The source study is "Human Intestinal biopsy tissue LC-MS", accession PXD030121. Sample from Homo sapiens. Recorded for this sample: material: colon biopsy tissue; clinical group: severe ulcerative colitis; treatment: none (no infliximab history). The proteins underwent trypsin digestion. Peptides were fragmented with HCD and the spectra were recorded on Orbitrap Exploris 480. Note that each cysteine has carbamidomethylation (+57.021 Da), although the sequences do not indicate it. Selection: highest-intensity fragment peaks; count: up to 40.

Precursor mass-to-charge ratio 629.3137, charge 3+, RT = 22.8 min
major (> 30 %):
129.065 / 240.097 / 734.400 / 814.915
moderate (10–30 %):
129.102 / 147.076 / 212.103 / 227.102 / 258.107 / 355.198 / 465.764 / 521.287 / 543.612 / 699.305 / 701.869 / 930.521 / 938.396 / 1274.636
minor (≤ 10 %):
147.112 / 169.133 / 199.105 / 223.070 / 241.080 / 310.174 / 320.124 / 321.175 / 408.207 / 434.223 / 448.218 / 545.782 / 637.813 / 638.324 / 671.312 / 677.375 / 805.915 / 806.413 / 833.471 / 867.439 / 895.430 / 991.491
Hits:
1. EQPEKPSCPVGGVLSSSK (prob. 99%)
Modifications: only the fixed ones
Molecular formula: C79H132N22O29S
Monoisotopic mass: 1884.9251 Da
Backbone bonds with an ion: 12 of 17
Protein's organism: Homo sapiens
Precursor neutral mass: 1884.919 Da
Order taken from the database: E1-Q2, P3-E4, P6-S7, G12-V13
Peak assignments: y(16)^2 = 814.915; y(8) = 734.400; b(2)-H2O = 240.097; y(13) = 1274.636; y(10) = 930.521; b(2) = 258.107; y(5) = 521.287; internal PEKPSC = 699.305; y(10)^2 = 465.764; y(1)-H2O = 129.102; y(14)^2 = 701.869; y(16)^3 = 543.612; b(8)-H2O = 938.396; internal PE = 227.102; internal PEK = 355.198; y(4) = 408.207; y(11)^2 = 545.782; b(2)-NH3 = 241.080; y(9) = 833.471; y(7) = 677.375; y(1) = 147.112; y(13)^2 = 637.813; y(3) = 321.175; y(16)-H2O^2 isotope = 806.413; y(16)-H2O^2 = 805.915; internal PE-CO = 199.105